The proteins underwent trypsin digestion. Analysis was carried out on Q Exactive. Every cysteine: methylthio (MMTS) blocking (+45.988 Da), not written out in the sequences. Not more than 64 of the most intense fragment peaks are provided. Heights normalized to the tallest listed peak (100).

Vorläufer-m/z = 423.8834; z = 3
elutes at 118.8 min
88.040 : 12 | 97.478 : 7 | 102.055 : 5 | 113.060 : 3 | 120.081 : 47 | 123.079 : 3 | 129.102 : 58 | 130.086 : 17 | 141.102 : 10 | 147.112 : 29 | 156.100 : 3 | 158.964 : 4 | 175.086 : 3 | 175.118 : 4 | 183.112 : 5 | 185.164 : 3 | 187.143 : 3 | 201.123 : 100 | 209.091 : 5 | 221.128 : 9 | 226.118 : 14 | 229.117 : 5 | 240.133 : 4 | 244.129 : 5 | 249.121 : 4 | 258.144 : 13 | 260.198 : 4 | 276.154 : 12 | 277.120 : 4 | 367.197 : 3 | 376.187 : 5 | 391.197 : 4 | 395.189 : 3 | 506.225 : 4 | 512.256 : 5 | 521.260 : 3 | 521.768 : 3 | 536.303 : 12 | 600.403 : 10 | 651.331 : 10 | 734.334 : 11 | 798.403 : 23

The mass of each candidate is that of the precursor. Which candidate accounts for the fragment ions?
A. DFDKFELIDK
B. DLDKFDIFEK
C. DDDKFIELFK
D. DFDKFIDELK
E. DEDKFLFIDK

Choice B, DLDKFDIFEK.

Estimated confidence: confident, 99%
Identified fragments:
mz,ion
201.123,a2
129.102,y1-H2O
120.081,Imm-F
147.112,y1
798.403,y6
130.086,y1-NH3
258.144,y2-H2O
88.040,a1
536.303,y4
276.154,y2
734.334,b6
651.331,y5
229.117,b2
102.055,Imm-E
512.256,y8-H2O^2
376.187,internal-FDI
244.129,internal-DK
391.197,internal-DKF
506.225,internal-DKFD
521.260,y8^2